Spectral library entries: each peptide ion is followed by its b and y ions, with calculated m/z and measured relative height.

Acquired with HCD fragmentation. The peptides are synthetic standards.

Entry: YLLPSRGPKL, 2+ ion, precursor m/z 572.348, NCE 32
	132.102 (1%) "y1"
	277.155 (50%) "b2"
	377.732 (20%) "y7^2"
	390.239 (2%) "b3"
	434.274 (14%) "y8^2"
	490.816 (1%) "y9^2"
	657.404 (4%) "y6"
	754.457 (100%) "y7"
	867.541 (35%) "y8"
	980.625 (5%) "y9"

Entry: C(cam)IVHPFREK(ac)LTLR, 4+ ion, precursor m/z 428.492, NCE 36
	175.119 (13%) "y1"
	274.122 (7%) "b2"
	288.203 (6%) "y2"
	373.190 (2%) "b3"
	389.251 (9%) "y3"
	401.245 (5%) "y6^2"
	446.926 (4%) "y10^3"
	479.296 (5%) "y7^2"
	502.335 (5%) "y4"
	552.830 (27%) "y8^2"
	601.356 (100%) "y9^2"
	669.886 (10%) "y10^2"
	712.379 (2%) "b11^2"
	719.420 (3%) "y11^2"
	801.483 (5%) "y6"

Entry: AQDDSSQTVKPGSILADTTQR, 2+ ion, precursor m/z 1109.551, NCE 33
	175.119 (4%) "y1"
	200.103 (4%) "b2"
	315.130 (2%) "b3"
	404.225 (1%) "y3"
	430.157 (4%) "b4"
	505.273 (22%) "y4"
	517.189 (3%) "b5"
	604.221 (2%) "b6"
	620.300 (4%) "y5"
	643.857 (4%) "y12^2"
	691.337 (6%) "y6"
	732.279 (3%) "b7"
	804.421 (6%) "y7"
	833.327 (4%) "b8"
	851.460 (2%) "y16^2"
	894.976 (7%) "y17^2"
	917.505 (2%) "y8"
	932.396 (2%) "b9"
	952.490 (5%) "y18^2"
	1004.537 (2%) "y9"
	1010.003 (4%) "y19^2"
	1061.559 (7%) "y10"
	1158.611 (100%) "y11"
	1286.706 (32%) "y12"
	1385.775 (10%) "y13"
	1486.822 (9%) "y14"
	1614.881 (2%) "y15"
	1701.913 (2%) "y16"
	1713.829 (2%) "b17"

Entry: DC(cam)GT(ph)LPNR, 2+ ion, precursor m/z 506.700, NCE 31
	175.119 (14%) "y1"
	276.065 (32%) "b2"
	289.162 (4%) "y2"
	333.086 (2%) "b3"
	386.215 (100%) "y3"
	449.186 (5%) "y7^2"
	499.299 (23%) "y4"
	737.334 (6%) "y6"

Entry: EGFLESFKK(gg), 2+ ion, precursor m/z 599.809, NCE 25
	187.071 (11%) "b2"
	261.156 (27%) "y1"
	334.140 (43%) "b3"
	389.251 (13%) "y2"
	433.243 (7%) "y6^2"
	447.224 (11%) "b4"
	506.777 (11%) "y7^2"
	535.287 (3%) "y8^2"
	536.319 (19%) "y3"
	576.266 (9%) "b5"
	623.351 (87%) "y4"
	663.298 (2%) "b6"
	752.394 (100%) "y5"
	865.478 (51%) "y6"
	938.462 (5%) "b8"
	1012.546 (6%) "y7"
	1069.568 (3%) "y8"

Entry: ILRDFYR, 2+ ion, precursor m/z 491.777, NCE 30
	175.119 (81%) "y1"
	227.175 (16%) "b2"
	338.182 (4%) "y2"
	378.693 (15%) "y5^2"
	383.277 (15%) "b3"
	435.235 (19%) "y6^2"
	485.251 (100%) "y3"
	498.303 (82%) "b4"
	600.278 (46%) "y4"
	645.372 (31%) "b5"
	756.379 (4%) "y5"
	808.435 (61%) "b6"

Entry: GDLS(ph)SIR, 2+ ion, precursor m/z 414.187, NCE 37
	173.056 (16%) "b2"
	175.119 (100%) "y1"
	288.203 (31%) "y2"
	375.235 (50%) "y3"
	542.233 (8%) "y4"

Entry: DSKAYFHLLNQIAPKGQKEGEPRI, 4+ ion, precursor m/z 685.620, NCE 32
	132.102 (10%) "y1"
	203.066 (6%) "b2"
	331.161 (7%) "b3"
	385.256 (83%) "y3"
	402.198 (14%) "b4"
	414.732 (9%) "y7^2"
	425.198 (88%) "b7^2"
	437.246 (10%) "y12^3"
	481.740 (46%) "b8^2"
	507.272 (9%) "y9^2"
	538.282 (20%) "b9^2"
	555.641 (9%) "y15^3"
	565.262 (8%) "b5"
	571.320 (28%) "y5"
	593.336 (5%) "y16^3"
	595.304 (20%) "b10^2"
	619.846 (73%) "y11^2"
	655.365 (100%) "y12^2"
	659.333 (30%) "b11^2"
	676.716 (21%) "y18^3"
	700.362 (32%) "y6"
	711.907 (61%) "y13^2"
	715.875 (9%) "b12^2"
	725.739 (18%) "y19^3"
	775.936 (20%) "y14^2"
	780.094 (25%) "y20^3"
	803.773 (66%) "y21^3"
	828.457 (15%) "y7"
	832.958 (90%) "y15^2"
	846.471 (12%) "y22^3"
	849.389 (26%) "b7"
	875.482 (5%) "y23^3"
	889.500 (60%) "y16^2"
	946.042 (23%) "y17^2"
	956.516 (7%) "y8"
	962.473 (8%) "b8"
	1013.537 (20%) "y9"
	1014.571 (12%) "y18^2"
	1238.685 (16%) "y11"
	1309.722 (6%) "y12"